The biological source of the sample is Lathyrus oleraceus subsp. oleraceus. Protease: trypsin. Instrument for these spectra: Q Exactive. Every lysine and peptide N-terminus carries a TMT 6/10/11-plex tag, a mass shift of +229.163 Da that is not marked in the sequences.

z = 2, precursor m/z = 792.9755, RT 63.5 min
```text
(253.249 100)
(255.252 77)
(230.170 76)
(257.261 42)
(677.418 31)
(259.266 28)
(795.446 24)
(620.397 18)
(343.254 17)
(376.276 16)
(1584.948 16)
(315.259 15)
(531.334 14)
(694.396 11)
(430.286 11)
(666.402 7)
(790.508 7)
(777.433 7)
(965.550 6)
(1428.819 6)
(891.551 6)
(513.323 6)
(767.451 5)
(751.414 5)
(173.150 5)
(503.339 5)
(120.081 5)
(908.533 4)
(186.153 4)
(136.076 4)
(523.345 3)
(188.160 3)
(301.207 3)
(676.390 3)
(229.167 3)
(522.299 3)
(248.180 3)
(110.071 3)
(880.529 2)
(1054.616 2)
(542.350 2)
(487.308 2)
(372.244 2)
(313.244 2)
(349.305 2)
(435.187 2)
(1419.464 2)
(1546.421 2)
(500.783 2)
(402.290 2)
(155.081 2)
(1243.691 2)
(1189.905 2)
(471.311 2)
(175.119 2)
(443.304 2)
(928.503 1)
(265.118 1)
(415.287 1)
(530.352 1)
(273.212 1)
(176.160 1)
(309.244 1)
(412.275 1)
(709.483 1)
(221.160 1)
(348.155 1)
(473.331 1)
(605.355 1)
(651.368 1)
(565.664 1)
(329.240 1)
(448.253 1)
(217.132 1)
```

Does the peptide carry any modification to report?
No.

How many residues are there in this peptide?
10 residues.

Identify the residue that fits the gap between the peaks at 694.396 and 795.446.
Gap of 101.050 observed, consistent with residue mass 101.048 for threonine (T).

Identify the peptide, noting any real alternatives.
- ISTYTIGPFK: near certain, 99%

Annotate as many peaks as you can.
y1 (376.276), y2 (523.345), y3 (620.397), y4 (677.418), y5 (790.508), y6 (891.551), y7 (1054.616), b1 (343.254), b2 (430.286), b3 (531.334), b4 (694.396), b5 (795.446), b6 (908.533), b7 (965.550), b2-H2O (412.275), b3-H2O (513.323), b4-H2O (676.390), b5-H2O (777.433), a1 (315.259), a2 (402.290), a3 (503.339), a4 (666.402), a5 (767.451), a6 (880.529), p (1584.948), F immonium (120.081), Y immonium (136.076), intact tag (230.170)

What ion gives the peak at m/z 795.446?
The peak at m/z 795.446 is b5: the first 5 residues (ISTYT), charge 1+.